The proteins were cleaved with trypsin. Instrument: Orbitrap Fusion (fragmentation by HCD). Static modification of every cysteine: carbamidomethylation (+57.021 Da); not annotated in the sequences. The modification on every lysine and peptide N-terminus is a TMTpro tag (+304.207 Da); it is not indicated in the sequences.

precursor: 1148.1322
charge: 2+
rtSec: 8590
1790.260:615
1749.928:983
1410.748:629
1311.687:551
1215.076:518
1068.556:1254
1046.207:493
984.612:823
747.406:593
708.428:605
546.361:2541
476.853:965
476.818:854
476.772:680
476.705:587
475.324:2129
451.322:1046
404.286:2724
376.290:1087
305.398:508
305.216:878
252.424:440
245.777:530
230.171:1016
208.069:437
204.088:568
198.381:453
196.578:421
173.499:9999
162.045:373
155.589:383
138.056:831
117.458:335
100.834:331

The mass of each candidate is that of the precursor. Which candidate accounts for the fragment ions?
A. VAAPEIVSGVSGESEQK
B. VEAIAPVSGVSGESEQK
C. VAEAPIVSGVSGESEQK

The answer is A, VAAPEIVSGVSGESEQK.

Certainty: very likely, 90%
Identified fragments:
- 305.22: whole tag
- 376.29: a1
- 404.29: b1
- 451.32: y1
- 475.32: b2
- 546.36: b3
- 708.43: y3
- 984.61: b7
- 1068.56: y7
- 1311.69: y10
- 1410.75: y11
- 1749.93: y14